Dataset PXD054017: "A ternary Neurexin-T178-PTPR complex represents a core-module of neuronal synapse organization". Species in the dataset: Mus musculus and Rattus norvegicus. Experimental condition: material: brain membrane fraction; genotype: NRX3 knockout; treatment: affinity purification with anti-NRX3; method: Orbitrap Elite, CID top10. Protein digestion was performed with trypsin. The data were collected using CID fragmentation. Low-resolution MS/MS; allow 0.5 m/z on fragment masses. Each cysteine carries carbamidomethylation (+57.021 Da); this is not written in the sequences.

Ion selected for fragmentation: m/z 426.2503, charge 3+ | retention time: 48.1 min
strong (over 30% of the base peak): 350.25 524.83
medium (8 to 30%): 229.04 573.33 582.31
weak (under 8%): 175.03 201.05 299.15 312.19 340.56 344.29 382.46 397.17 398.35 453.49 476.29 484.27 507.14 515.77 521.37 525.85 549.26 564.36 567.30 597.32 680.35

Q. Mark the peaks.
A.
  484.27 y_4
  597.32 y_5
  299.15 y_5(2+)
  524.83 y_9(2+)
  350.25 y_9(3+)
  582.31 y_10(2+)
  229.04 b_2
  567.30 b_5
  680.35 b_6
  515.77 y_9-H2O(2+)
  573.33 y_10-H2O(2+)
  201.05 a_2

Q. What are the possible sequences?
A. IS[Formyl]PQLLLATHR, probability 0.90

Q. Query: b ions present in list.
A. b2, b5 and b6.

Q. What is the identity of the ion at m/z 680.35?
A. m/z: 680.35 | Ion: b_6 | Description: the first 6 residues (ISPQLL), charge 1+

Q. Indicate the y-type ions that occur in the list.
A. y4, y5, y9 and y10.